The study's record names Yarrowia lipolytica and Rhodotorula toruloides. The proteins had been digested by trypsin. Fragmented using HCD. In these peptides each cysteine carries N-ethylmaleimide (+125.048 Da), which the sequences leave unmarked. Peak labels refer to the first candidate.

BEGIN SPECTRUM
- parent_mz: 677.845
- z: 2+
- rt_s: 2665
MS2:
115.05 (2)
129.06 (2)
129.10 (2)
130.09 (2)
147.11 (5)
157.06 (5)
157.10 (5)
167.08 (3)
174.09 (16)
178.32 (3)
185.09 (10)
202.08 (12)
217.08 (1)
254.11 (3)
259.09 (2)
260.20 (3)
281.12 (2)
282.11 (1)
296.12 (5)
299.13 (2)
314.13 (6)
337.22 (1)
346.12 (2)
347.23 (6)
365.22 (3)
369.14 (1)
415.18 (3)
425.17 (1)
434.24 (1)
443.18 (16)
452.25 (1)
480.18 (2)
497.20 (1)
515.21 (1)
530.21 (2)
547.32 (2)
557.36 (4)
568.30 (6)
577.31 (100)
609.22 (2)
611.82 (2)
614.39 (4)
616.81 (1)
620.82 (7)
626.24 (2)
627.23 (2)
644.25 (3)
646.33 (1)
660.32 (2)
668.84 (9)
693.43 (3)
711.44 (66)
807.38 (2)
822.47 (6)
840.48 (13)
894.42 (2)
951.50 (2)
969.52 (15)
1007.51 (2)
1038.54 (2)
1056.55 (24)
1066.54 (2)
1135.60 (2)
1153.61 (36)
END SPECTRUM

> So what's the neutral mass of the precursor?
Multiplying (m/z − 1.00728) by 2 gives a neutral mass of 1353.675 Da.

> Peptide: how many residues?
It has 13 residues.

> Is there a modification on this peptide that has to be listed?
Modifications to report: none.

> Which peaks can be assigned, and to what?
y11++	577.31
y7	711.44
y11	1153.61
y10	1056.55
internal-PSEE	443.18
a2	174.09
y9	969.52
y8	840.48
b2	202.08
internal-SP	185.09
parent-H2O++	668.84
y12++	620.82
internal-PSE	314.13
y11-H2O++	568.30
y3	347.23
y8-H2O	822.47
internal-SP-CO	157.10
y1	147.11
internal-PSE-H2O	296.12
y6	614.39
y5	557.36
y7-H2O	693.43
internal-SP-H2O	167.08
internal-PGPL	365.22
y2	260.20
b6	644.25
b6-H2O	626.24
y12-H2O++	611.82
b6-NH3	627.23
b3	299.13
y10-H2O	1038.54
y11-H2O	1135.60
b3-H2O	281.12
y1-H2O	129.10
internal-SEE	346.12
y1-NH3	130.09
y9-H2O	951.50
internal-EE	259.09
b5	515.21
internal-SE	217.08
b3-NH3	282.11
b4-NH3	369.14
internal-PGPLS	452.25
b5-H2O	497.20

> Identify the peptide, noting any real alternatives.
NSPSEEPGPLSIK, probability 99%